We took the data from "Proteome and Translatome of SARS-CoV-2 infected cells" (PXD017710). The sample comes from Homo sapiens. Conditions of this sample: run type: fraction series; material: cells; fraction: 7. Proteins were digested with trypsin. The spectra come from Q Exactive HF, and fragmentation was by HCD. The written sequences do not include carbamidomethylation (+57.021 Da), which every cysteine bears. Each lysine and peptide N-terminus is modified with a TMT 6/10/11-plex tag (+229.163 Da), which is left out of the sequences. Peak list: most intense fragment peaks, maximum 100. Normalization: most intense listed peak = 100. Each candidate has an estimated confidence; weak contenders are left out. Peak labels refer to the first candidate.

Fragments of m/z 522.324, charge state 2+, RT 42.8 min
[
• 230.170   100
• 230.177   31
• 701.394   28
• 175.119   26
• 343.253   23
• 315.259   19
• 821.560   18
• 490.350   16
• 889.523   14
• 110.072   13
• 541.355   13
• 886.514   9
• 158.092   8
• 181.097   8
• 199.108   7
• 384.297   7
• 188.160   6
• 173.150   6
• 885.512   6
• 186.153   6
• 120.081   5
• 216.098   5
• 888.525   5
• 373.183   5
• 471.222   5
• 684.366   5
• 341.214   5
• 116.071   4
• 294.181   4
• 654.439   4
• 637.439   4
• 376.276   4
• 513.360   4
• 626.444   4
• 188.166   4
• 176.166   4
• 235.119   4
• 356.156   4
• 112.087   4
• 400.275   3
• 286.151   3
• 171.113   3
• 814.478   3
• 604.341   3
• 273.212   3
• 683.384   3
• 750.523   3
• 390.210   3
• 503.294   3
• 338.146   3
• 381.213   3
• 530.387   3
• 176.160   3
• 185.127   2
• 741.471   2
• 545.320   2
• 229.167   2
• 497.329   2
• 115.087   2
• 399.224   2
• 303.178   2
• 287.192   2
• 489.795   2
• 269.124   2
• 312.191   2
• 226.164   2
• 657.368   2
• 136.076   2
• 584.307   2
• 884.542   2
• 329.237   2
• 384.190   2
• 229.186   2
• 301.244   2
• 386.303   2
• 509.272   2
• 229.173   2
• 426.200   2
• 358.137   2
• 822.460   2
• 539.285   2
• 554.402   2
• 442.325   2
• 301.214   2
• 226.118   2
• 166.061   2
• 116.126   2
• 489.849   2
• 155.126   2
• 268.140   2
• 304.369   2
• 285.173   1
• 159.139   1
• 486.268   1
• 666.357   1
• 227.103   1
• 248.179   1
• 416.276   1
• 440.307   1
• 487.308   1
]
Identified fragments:
175.12: y1
303.18: y2
390.21: y3
503.29: y4
604.34: y5
701.39: y6
343.25: b1
440.31: b2
541.36: b3
654.44: b4
741.47: b5
158.09: y1-NH3
286.15: y2-NH3
373.18: y3-NH3
486.27: y4-NH3
683.38: y6-H2O
684.37: y6-NH3
315.26: a1
513.36: a3
626.44: a4
294.18: int PTI-H2O
312.19: int PTI
399.22: int PTIS
112.09: R-NH3 immonium
230.17: whole tag
Shortlist:
1) LPTISQR - very high
Formula: C43[13C]4H83N12[15N]O13
Cleavages seen: 6 of 6
Source protein: Mitochondrial import receptor subunit TOM20 homolog (TOMM20, Q15388)
Position in protein: 126-132
Stretches of unproven order: none